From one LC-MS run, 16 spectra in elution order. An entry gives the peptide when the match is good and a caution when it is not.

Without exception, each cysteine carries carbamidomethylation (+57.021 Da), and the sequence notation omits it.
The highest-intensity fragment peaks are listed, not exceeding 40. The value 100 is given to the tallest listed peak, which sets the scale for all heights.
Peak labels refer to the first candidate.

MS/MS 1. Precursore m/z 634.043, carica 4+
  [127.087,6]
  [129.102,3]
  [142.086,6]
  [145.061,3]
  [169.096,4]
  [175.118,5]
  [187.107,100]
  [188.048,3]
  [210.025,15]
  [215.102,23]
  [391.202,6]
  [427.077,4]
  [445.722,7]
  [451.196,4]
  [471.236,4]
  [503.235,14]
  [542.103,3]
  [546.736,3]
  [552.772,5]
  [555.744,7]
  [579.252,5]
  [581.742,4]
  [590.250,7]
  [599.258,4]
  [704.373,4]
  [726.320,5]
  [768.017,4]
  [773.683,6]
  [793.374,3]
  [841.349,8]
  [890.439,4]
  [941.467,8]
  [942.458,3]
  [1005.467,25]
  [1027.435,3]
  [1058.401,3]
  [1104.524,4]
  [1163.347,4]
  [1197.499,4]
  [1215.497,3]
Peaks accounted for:
y3	391.20
y6	704.37
y8	890.44
y8^2	445.72
y9	1005.47
y9^2	503.24
y10	1104.52
y10^2	552.77
y22^3	773.68
b2	215.10
y1-18	129.10
y9-64	941.47
y9-64^2	471.24
b11-17^2	555.74
a2	187.11
int. SG	145.06
Possible identities: {"DVSGSELNHSTNTSVN(deam)GEANKPM(ox)K": "85%"}

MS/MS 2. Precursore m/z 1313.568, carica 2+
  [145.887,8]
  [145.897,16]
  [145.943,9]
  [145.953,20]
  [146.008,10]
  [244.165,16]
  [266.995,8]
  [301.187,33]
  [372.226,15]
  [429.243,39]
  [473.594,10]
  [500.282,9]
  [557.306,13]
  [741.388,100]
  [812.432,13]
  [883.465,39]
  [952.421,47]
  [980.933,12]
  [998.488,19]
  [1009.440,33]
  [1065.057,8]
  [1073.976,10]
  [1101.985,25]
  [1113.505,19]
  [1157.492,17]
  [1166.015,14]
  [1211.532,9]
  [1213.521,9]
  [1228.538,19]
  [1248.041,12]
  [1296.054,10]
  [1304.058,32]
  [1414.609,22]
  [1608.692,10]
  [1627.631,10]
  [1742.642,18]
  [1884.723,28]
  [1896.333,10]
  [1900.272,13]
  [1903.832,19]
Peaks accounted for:
y2	244.17
y3	301.19
y4	372.23
y5	429.24
y6	500.28
y7	557.31
y9	741.39
y10	812.43
y11	883.47
y12	998.49
y13	1113.51
y14	1228.54
y16	1414.61
y18	1608.69
y21	1903.83
y21^2	952.42
y22^2	980.93
y23^2	1009.44
y26^2	1101.99
y27^2	1166.02
b13	1211.53
b17	1627.63
b18	1742.64
b20	1884.72
y27-17^2	1157.49
p-18^2	1304.06
Possible identities: {"MYQGGAGGPPTGHADDDDAAPSGAGAGPK with an M+1 precursor": "99%"}

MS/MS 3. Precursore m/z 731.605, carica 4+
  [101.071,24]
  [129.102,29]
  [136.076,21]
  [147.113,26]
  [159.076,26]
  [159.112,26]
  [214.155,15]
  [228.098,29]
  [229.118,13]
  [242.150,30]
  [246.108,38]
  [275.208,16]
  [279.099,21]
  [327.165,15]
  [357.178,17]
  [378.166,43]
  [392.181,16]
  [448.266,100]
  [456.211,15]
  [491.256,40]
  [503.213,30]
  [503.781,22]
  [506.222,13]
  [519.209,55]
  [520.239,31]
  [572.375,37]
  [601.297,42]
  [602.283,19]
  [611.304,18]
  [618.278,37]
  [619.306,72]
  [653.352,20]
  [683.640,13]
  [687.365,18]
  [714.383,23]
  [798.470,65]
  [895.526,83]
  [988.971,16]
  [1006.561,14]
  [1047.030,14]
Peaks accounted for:
y1	147.11
y2	275.21
y4^3	159.11
y5	572.38
y7	798.47
y8	895.53
y8^2	448.27
y13^2	714.38
y20^2	1047.03
b2	159.08
b3	246.11
y1-18	129.10
y9-17	1006.56
y9-17^2	503.78
y19-17^2	988.97
b3-18	228.10
b4-18	327.17
b5-18	456.21
int. VE	229.12
Imm-Q	101.07
Possible identities: {"TGSVEAN(deam)GNVDTGHVGTSTDQPPEPSIKK": "70%", "TGSVEANGN(deam)VDTGHVGTSTDQPPEPSIKK": "10%", "TGSVEANGNVDTGHVGTSTDQPPEPSIKK with an M+1 precursor": "5%"}
A deamidated peptide is hard to tell from a heavier isotope of the unmodified one.

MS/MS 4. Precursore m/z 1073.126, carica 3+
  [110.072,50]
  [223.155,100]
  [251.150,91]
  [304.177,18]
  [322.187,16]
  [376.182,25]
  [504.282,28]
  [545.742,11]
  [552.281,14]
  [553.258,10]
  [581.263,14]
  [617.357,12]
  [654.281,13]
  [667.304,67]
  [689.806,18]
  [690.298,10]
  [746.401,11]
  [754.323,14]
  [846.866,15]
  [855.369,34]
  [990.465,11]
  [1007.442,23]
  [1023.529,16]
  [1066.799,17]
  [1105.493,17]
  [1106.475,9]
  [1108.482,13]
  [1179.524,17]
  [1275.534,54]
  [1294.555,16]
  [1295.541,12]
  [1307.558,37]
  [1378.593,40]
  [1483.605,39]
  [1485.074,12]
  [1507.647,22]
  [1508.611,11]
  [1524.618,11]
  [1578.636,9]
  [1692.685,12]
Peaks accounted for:
y3	376.18
y4	504.28
y5	617.36
y6	746.40
y8	990.47
y9	1105.49
y9^2	553.26
y11	1307.56
y11^2	654.28
y12	1378.59
y12^2	689.81
y13	1507.65
y13^2	754.32
y15^2	846.87
y23^2	1275.53
y27^2	1483.61
b2	251.15
b3	322.19
b5	552.28
b6	667.30
b9	1007.44
b10	1108.48
b11	1179.52
b12	1294.56
b14	1524.62
b16^2	855.37
b3-18	304.18
b10-18^2	545.74
b11-18^2	581.26
b16-17	1692.69
a2	223.16
p-18^3	1066.80
Imm-H	110.07
Possible identities: {"HIATEDPNETADTENAEASDDEDEIKNDK with an M+1 precursor": "99%"}

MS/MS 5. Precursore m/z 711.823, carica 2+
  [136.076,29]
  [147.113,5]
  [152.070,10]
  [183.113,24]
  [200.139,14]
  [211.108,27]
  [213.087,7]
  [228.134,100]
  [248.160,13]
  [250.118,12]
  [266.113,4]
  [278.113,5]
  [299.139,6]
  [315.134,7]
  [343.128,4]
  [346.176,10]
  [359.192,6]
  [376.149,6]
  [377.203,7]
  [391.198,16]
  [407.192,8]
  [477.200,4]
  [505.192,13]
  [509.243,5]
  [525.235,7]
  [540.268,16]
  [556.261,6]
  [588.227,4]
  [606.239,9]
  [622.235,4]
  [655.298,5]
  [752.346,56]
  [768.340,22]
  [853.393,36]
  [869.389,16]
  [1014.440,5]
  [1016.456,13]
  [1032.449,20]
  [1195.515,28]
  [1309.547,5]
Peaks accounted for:
y1	147.11
y2	248.16
y3	377.20
y4	540.27
y6	768.34
y7	869.39
y8	1032.45
y9	1195.52
y10	1309.55
b2	228.13
b3	391.20
y3-18	359.19
y8-18	1014.44
b2-17	211.11
a2	200.14
int. NY-28	250.12
int. NY	278.11
int. P(ox)DYET	622.24
Imm-Y	136.08
Possible identities: {"LNYYTP(ox)DYETK": "65%"}

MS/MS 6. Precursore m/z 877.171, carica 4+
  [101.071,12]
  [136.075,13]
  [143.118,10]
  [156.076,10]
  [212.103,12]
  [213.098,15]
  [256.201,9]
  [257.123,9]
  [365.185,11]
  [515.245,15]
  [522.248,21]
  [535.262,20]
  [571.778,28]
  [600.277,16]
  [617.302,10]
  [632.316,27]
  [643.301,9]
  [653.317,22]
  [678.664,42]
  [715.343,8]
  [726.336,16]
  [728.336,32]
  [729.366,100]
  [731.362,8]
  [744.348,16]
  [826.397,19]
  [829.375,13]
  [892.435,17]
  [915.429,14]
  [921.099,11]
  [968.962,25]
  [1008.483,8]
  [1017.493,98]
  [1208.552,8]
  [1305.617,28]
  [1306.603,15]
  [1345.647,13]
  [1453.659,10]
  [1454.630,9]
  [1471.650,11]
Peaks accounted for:
y1	156.08
y2	213.10
y5	535.26
y6	632.32
y7	729.37
y7^2	365.19
y8	892.44
y16^2	826.40
y19^2	968.96
y20^2	1017.49
y20^3	678.66
y27^3	921.10
b6	515.25
b7	643.30
b8	744.35
y20-18^2	1008.48
b3-18	212.10
b8-18	726.34
b15-18	1453.66
b15-17	1454.63
int. QQ	257.12
int. PGGPYQ	600.28
Imm-Q	101.07
Imm-Y	136.08
Possible identities: {"GTAPSTQTPGGPYQQPPSTPSPGGHQVYPPPPQGH with an M+1 precursor": "90%"}

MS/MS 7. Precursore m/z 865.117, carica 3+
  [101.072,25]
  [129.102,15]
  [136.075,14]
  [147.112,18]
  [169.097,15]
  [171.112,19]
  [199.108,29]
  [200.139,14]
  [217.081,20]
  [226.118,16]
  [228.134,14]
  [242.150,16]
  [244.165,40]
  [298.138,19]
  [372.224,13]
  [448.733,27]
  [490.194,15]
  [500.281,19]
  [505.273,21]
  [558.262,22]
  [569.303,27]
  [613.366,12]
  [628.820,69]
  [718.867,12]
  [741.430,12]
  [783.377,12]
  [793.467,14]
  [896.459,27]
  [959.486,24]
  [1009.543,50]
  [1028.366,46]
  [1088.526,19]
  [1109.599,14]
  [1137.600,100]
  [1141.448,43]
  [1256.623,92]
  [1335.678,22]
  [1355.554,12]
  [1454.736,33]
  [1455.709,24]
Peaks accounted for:
y1	147.11
y2	244.17
y3	372.22
y4	500.28
y5	613.37
y6	741.43
y8	959.49
y9	1088.53
y11	1256.62
y11^2	628.82
y13	1454.74
b2	217.08
b5	558.26
b7	783.38
b8	896.46
b8^2	448.73
b9	1009.54
b9^2	505.27
b10	1137.60
b10^2	569.30
b12	1335.68
y1-18	129.10
y13-18^2	718.87
a10	1109.60
int. PA	169.10
int. PT-28	171.11
int. PT	199.11
int. PQ	226.12
int. QL	242.15
int. PAE	298.14
Imm-Q	101.07
Possible identities: {"SEQGRPQLLQPTPAESMQLQQPK with an M+2 precursor": "99%"}

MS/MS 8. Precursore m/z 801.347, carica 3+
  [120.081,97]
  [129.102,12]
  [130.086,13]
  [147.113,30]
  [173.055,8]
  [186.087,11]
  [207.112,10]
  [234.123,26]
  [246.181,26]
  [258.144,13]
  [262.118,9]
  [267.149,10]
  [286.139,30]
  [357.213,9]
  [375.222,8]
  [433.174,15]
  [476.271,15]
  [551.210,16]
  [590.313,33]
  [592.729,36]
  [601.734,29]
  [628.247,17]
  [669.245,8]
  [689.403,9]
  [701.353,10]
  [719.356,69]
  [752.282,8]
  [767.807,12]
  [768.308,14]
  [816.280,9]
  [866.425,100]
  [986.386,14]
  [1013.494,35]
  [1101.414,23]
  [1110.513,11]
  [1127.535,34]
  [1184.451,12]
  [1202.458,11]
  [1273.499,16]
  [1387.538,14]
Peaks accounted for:
y1	147.11
y2	246.18
y3	375.22
y4	476.27
y5	590.31
y6	719.36
y7	866.43
y8	1013.49
y9	1127.54
b2	173.06
b3	286.14
b4	433.17
b9	986.39
b10	1101.41
b10^2	551.21
b11	1202.46
b11^2	601.73
b12	1273.50
b13	1387.54
b14^2	767.81
y1-18	129.10
y1-17	130.09
y3-18	357.21
y9-17	1110.51
b11-18	1184.45
b11-18^2	592.73
b12-18^2	628.25
a3	258.14
int. AN	186.09
int. NF-28	234.12
int. NF	262.12
Imm-F	120.08
b14^2+i	768.31
Possible identities: {"DGLM(ox)ATHDEDTANFFENTEVK with an M+2 precursor": "98%"}

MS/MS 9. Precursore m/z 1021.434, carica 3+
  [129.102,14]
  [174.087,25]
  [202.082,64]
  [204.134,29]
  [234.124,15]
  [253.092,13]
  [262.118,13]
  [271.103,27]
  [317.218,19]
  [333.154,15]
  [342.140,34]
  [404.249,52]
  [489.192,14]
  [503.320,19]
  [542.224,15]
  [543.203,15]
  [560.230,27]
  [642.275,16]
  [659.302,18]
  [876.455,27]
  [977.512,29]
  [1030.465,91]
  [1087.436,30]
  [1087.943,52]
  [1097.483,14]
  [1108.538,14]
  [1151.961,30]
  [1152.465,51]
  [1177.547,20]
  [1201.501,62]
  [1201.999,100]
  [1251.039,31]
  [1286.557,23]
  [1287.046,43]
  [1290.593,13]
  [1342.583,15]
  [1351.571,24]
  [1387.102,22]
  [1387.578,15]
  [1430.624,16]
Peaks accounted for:
y2	204.13
y3	317.22
y4	404.25
y5	503.32
y9	876.46
y10	977.51
y11	1108.54
y20^2	1087.44
y21^2	1151.96
y22^2	1201.50
y23^2	1251.04
y24^2	1286.56
b2	202.08
b5	489.19
b6	560.23
b7	659.30
y1-18	129.10
y25-17^2	1342.58
b3-18	271.10
b4-18	342.14
b6-18	542.22
b6-17	543.20
b7-17	642.28
a2	174.09
int. DH	253.09
y20^2+i	1087.94
y21^2+i	1152.47
y22^2+i	1202.00
Possible identities: {"NSSAEAVVEGCGDHSCEYMTGGCVVSLGK with an M+2 precursor": "90%"}

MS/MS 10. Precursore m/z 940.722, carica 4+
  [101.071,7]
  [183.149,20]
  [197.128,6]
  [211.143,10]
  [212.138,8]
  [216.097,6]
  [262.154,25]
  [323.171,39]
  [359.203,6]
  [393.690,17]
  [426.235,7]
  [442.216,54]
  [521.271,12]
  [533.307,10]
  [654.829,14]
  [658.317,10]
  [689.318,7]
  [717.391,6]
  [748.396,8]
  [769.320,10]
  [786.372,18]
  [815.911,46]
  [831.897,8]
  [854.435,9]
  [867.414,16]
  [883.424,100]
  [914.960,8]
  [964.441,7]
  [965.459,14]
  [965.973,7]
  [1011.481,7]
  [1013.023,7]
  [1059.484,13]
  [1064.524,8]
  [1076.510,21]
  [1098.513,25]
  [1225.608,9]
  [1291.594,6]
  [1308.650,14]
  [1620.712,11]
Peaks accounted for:
y6	689.32
y7	786.37
y7^2	393.69
y8	883.42
y8^2	442.22
y9	1011.48
y10	1098.51
y12	1308.65
y12^2	654.83
y15^2	815.91
y17^2	914.96
y19^2	1013.02
b2	216.10
b7	769.32
b10	1076.51
b15^2	831.90
b16^2	867.41
b20^2	1064.52
b23^2	1225.61
b10-17	1059.48
a1	101.07
int. PL-28	183.15
int. PV	197.13
int. PL	211.14
int. PPQ	323.17
int. QPIS	426.24
int. PTPPQ	521.27
int. PLPPQ	533.31
int. PPQTYA	658.32
Possible identities: {"QSNNSHTPPLPPQTYAPVPTPPQPISQPPPNESSR with an M+2 precursor": "90%"}

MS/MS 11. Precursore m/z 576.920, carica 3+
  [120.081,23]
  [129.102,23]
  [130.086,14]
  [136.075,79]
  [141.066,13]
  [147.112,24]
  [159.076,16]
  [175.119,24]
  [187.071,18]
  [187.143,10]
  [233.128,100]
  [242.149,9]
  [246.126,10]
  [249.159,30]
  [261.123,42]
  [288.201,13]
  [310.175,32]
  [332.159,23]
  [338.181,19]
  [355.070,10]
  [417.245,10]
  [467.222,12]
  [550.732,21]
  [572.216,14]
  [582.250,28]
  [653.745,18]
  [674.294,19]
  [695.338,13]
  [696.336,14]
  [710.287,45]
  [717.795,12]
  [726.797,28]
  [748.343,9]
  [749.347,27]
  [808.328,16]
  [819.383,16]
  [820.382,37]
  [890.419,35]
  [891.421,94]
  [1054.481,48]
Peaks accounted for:
y1	147.11
y2	310.18
y14^2	726.80
y15^2	808.33
y1-18	129.10
y1-17	130.09
y14-18^2	717.80
a2	249.16
Imm-F	120.08
Imm-Y	136.08
Possible identities: {"LYSIASSAPGDFGDYK with a calcium ion in place of two protons (+37.947 Da) (unlocalised)": "40%"}

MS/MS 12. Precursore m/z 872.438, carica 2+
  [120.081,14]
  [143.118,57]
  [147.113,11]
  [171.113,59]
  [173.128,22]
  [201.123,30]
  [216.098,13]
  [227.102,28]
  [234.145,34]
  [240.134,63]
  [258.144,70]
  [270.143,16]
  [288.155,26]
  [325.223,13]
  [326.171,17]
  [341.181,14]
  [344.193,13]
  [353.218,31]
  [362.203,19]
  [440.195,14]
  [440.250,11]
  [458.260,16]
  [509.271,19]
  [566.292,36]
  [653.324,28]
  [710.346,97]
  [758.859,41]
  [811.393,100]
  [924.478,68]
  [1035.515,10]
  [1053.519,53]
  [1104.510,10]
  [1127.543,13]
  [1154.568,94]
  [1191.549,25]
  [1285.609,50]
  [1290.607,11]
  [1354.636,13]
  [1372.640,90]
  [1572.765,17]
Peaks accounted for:
y1	147.11
y2	234.15
y3	362.20
y4	509.27
y5	566.29
y6	653.32
y7	710.35
y8	811.39
y9	924.48
y10	1053.52
y11	1154.57
y12	1285.61
y13	1372.64
y15	1572.77
b2	171.11
b3	258.14
b5	458.26
y3-18	344.19
y10-18	1035.52
y13-18	1354.64
b3-18	240.13
b4-18	353.22
b5-18	440.25
a2	143.12
int. SL-28	173.13
int. SL	201.12
int. QS	216.10
int. SLS-18	270.14
int. SLS	288.16
Imm-F	120.08
Possible identities: {"AVSLSMTELTGSGFQSK with an M+1 precursor": "99%"}

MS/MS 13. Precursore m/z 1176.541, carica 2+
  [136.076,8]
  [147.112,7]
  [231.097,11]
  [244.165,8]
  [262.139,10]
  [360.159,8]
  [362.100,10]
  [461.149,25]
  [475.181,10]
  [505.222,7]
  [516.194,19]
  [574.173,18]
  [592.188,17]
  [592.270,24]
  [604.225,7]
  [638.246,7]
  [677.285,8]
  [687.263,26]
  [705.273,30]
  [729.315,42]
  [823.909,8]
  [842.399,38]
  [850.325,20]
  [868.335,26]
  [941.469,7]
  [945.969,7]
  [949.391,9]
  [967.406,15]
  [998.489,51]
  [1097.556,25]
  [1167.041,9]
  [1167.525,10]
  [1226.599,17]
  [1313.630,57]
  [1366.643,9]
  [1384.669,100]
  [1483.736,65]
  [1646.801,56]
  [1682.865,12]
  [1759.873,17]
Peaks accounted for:
y1	147.11
y2	262.14
y4	505.22
y6	729.32
y7	842.40
y8	941.47
y9	998.49
y10	1097.56
y11	1226.60
y12	1313.63
y13	1384.67
y14	1483.74
y15	1646.80
y15^2	823.91
y16	1759.87
y17^2	945.97
b2	231.10
b4	461.15
b5	592.19
b6	705.27
b7	868.34
b8	967.41
b6-18	687.26
b7-18	850.33
b8-18	949.39
p-18^2	1167.04
p-17^2	1167.53
int. DML	360.16
int. DDM	362.10
int. DDML	475.18
Imm-Y	136.08
Possible identities: {"TEDDMLYVASEVGVLHSNEDK with an M+1 precursor": "99%"}

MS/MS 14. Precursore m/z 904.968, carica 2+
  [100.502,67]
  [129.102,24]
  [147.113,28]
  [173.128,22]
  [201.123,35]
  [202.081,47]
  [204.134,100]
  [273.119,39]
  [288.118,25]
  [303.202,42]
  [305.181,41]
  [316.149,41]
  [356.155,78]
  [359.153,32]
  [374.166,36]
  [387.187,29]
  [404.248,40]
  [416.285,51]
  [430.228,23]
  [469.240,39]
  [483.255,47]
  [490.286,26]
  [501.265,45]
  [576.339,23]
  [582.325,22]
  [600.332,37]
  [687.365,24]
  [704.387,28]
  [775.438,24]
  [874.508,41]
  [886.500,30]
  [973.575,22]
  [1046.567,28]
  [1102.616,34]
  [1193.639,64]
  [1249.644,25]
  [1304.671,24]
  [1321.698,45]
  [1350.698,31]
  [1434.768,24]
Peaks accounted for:
y1	147.11
y2	204.13
y3	303.20
y4	416.29
y7	775.44
y8	874.51
y9	973.58
y10	1102.62
y11	1249.64
y12	1350.70
b2	201.12
b3	316.15
b4	387.19
y1-18	129.10
a2	173.13
int. TDA	288.12
int. TDAA	359.15
Possible identities: {"VTDAATM(ox)EVVEMVLVGK with an M+1 precursor": "99%"}

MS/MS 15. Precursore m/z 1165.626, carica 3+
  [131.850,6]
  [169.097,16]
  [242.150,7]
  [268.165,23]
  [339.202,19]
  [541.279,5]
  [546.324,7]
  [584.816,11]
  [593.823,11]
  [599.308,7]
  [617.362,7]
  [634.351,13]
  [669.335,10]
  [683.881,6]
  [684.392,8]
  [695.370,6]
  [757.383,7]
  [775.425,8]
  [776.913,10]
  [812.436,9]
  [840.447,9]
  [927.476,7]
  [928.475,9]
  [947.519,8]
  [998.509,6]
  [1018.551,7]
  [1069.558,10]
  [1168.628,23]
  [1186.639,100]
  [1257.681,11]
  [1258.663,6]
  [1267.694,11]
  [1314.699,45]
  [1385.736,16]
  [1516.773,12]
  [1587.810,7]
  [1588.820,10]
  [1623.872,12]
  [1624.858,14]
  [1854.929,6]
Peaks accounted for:
y5	546.32
y6	617.36
y8	775.43
y10	947.52
y11	1018.55
y13	1186.64
y13^2	593.82
y14	1257.68
y15	1314.70
y16	1385.74
y17	1516.77
y18	1587.81
b2	242.15
b6	599.31
b8	840.45
b9	927.48
b10	998.51
b11	1069.56
b12	1168.63
b13	1267.69
b17	1623.87
y13-18^2	584.82
b7-17	695.37
int. AP	169.10
b9+i	928.48
y18+i	1588.82
Possible identities: {"LQAQSALQSAAVVVEGAP(ox)AVAMAGAPAATASAAAQSIK with an M+1 precursor": "80%", "LQAQSALQSAAVVVEGAPAVAM(ox)AGAPAATASAAAQSIK with an M+1 precursor": "10%"}
Same sequence; the site is what is uncertain.

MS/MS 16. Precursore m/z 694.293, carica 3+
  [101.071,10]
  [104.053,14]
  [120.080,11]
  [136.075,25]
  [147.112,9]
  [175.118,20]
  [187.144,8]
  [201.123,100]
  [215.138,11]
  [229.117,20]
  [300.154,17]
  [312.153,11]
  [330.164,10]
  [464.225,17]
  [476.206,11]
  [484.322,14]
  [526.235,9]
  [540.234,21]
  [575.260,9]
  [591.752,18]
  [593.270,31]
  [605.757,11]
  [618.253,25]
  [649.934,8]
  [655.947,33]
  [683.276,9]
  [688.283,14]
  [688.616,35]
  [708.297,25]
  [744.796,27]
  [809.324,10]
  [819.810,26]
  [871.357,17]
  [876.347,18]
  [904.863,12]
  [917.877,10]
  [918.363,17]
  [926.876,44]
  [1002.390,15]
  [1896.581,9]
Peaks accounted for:
y1	175.12
y4	464.23
y5	593.27
y6	708.30
y7	871.36
y8	1002.39
y14^2	819.81
y15^2	876.35
y16^2	926.88
y16^3	618.25
y17^3	655.95
b2	229.12
b3	330.16
y5-18	575.26
y16-18^2	917.88
y16-17^2	918.36
b3-18	312.15
a2	201.12
p-18^3	688.28
p-17^3	688.62
int. IT-28	187.14
int. IT	215.14
Imm-Q	101.07
Imm-M	104.05
Imm-Y	136.08
Possible identities: {"DITLNGAVEQMYDEMASR with a calcium ion in place of two protons (+37.947 Da) (unlocalised)": "90%"}

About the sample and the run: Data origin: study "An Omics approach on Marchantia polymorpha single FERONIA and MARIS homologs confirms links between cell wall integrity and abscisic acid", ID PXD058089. Species of origin: Marchantia polymorpha. Thalli with rhizoids ground, urea/DTT extraction, chloroform-methanol precipitation, trypsin digest; pooled library SCX StageTip fractionation; EASY-nLC 1200 C18 nanoLC, Q Exactive Plus, data-dependent Top15 HCD. Conditions of this sample: run type: fraction series; material: thallus with rhizoids; pooled conditions: Tak-1, Tak-2, Mpfer-1, Mpmri-1; extract: strong cation exchange fractionation; fraction: SCX fraction 5. The sample was digested using trypsin. Instrument and fragmentation method: Q Exactive Plus, HCD.